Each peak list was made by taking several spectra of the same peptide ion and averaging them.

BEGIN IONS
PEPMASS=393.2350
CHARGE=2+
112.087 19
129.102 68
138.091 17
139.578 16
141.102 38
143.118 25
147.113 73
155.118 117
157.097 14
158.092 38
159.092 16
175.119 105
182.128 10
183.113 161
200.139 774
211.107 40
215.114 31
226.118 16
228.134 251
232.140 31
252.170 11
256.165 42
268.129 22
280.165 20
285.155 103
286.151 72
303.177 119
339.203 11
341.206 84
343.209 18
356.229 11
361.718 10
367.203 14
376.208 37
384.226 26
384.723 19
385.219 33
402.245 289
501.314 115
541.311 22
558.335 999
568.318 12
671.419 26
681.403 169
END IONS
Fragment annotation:
  112.087 immonium R-NH3
  129.102 int. GV-CO
  157.097 int. GV
  158.092 y1-NH3
  175.119 y1
  200.139 a2
  211.107 b2-NH3
  215.114 y2-NH3
  228.134 b2
  232.140 y2
  256.165 int. GVV
  268.129 b3-NH3
  285.155 b3
  286.151 y3-NH3
  303.177 y3
  356.229 a4
  384.226 b4
  384.723 p-NH3 2+
  385.219 y4-NH3
  402.245 y4
  501.314 y5
  541.311 y6-NH3
  558.335 y6
  671.419 y7
Interpretation: NLGVVAGR, probability 0.99
Modifications: none | Theoretical neutral mass: 784.4555 Da | Bond coverage: 7 of 7 | Order not shown by the fragments: none

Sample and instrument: Species sampled: Escherichia coli. The fragmentation method was HCD.